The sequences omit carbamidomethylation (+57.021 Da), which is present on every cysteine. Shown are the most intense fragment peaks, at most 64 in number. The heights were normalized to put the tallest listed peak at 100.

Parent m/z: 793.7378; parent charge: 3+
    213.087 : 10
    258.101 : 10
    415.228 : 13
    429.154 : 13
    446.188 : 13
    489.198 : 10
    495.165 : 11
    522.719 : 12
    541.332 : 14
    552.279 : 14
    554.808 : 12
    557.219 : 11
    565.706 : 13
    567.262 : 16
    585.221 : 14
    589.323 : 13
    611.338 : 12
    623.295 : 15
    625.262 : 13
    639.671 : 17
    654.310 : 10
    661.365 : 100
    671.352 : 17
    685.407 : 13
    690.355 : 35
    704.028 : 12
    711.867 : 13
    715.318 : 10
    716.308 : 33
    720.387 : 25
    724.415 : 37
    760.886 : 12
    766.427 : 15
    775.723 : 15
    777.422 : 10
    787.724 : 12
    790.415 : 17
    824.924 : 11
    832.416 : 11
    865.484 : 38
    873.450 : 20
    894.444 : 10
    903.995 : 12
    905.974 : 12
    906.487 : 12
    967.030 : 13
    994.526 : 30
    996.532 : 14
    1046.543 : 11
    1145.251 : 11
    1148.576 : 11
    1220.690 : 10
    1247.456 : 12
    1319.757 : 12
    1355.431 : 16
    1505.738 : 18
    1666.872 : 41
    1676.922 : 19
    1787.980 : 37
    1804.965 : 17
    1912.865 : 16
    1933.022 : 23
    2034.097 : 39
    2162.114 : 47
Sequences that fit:
  SEETQEEVQVLLETLVHGNPK (confidence 99%)
Mods: none; Theoretical neutral mass: 2378.1965 Da; Mass error: -2.1 ppm; Cleavages seen: 10 of 20; Protein: Armadillo-like helical domain containing 1 (Armh1, E9Q963); Residues: 161-181; Organism: Mus musculus; Neutral mass: 2378.192 Da; Order not fixed by the main ion series: S1-E3, E6-V8, T14-V16, G18-K21
Labelled peaks: 415.228 is y4, 429.154 is b4-H2O, 552.279 is y5, 557.219 is b5-H2O, 724.415 is y13²⁺, 787.724 is prec-H2O³⁺, 865.484 is y8, 967.030 is y17²⁺, 994.526 is y9, 1220.690 is y11, 1319.757 is y12, 1804.965 is y16, 1933.022 is y17, 2034.097 is y18

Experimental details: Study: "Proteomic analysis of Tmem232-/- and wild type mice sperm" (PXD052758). Sample species: Mus musculus. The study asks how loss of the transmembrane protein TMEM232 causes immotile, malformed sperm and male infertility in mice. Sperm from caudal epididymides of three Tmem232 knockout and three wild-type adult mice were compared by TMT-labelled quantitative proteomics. The sample: material: sperm from caudal epididymis; time: 8 weeks old; multiplexed genotypes: Tmem232 knockout and wild type. The peptides come from proteins digested with trypsin. Instrument | timsTOF Pro. Multiply charged fragments may be listed at their singly charged m/z, since the data were charge-deconvoluted.